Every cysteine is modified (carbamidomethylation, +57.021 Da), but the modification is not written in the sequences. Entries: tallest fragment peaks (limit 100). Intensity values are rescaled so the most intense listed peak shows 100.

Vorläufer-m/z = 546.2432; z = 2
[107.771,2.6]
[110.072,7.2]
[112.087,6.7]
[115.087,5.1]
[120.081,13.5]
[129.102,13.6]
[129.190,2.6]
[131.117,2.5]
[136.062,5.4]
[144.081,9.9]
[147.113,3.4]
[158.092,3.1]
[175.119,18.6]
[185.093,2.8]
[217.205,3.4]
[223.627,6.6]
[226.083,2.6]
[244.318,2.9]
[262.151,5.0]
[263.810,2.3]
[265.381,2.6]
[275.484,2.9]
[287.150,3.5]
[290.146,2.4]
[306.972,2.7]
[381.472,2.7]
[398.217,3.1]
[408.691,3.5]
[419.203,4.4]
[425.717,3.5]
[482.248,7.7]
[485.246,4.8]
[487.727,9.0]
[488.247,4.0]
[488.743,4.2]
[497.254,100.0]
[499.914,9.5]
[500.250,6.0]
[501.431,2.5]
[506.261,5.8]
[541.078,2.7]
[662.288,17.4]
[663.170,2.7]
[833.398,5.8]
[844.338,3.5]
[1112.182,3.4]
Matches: no confident match
Observed mass: 1090.472 Da

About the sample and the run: Derived from Homo sapiens. Which instrument? Q Exactive HF.